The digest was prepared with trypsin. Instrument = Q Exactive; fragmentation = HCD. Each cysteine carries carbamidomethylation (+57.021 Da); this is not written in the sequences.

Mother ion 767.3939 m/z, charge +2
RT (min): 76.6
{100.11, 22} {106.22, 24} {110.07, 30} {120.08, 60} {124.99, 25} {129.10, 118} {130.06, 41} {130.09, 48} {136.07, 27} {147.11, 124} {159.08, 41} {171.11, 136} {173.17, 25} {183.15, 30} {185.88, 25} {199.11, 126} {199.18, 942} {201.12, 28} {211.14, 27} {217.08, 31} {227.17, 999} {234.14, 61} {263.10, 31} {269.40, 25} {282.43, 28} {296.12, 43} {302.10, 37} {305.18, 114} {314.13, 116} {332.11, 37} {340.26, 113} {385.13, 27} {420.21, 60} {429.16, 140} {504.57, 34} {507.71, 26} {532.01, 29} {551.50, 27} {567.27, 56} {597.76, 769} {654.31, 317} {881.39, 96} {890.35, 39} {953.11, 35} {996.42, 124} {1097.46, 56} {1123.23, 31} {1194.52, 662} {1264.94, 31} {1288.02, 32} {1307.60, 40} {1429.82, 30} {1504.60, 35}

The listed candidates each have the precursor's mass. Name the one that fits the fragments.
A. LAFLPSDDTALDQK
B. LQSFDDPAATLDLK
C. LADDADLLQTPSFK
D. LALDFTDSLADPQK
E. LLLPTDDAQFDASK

(E)
Totals of matched b and y ions: 1 for A, 1 for B, 1 for C, 1 for D and 14 for E.

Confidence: near certain, 99%
Annotation: immonium F 120.08, y1-H2O+ 129.10, y1-NH3+ 130.09, y1+ 147.11, internal AS 159.08, internal PT-CO 171.11, internal LP-CO 183.15, internal PT 199.11, a2+ 199.18, internal LP 211.14, internal TD 217.08, b2+ 227.17, y2+ 234.14, internal FD 263.10, internal PTD-H2O 296.12, internal DDA 302.10, y3+ 305.18, internal PTD 314.13, internal TDD 332.11, b3+ 340.26, y4+ 420.21, internal PTDD 429.16, y5+ 567.27, y11++ 597.76, y12++ 654.31, y8+ 881.39, y9+ 996.42, y10+ 1097.46, y11+ 1194.52, y12+ 1307.60